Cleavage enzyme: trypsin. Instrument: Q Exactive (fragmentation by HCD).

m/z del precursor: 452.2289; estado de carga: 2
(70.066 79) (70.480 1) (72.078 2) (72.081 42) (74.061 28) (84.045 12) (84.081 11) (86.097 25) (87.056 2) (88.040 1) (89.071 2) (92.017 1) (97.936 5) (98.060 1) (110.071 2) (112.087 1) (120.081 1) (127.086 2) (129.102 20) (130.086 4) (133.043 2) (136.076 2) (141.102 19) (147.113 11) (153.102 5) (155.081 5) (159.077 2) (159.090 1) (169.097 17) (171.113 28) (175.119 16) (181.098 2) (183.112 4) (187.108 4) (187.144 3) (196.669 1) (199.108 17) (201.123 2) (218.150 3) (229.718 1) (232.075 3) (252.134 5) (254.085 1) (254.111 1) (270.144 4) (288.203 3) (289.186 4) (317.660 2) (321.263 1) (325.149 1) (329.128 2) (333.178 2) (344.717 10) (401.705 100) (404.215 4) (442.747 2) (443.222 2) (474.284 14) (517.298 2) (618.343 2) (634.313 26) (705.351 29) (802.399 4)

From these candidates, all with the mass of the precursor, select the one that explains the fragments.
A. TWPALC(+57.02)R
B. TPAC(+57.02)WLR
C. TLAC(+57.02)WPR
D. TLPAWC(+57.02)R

(B)

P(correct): 0.99
What each peak is: 175.119 is y1, 288.203 is y2, 474.284 is y3, 634.313 is y4, 317.660 is y4 2+, 705.351 is y5, 802.399 is y6, 401.705 is y6 2+, 199.108 is b2, 270.144 is b3, 181.098 is b2-H2O, 252.134 is b3-H2O, 74.061 is a1, 171.113 is a2, 443.222 is precursor-H2O 2+, 141.102 is PA-CO internal, 169.097 is PA internal, 232.075 is AC(+57.02) internal, 329.128 is PAC(+57.02) internal, 70.066 is immonium P, 86.097 is immonium L/I, 112.087 is immonium R-NH3, 133.043 is immonium C(cam), 159.090 is immonium W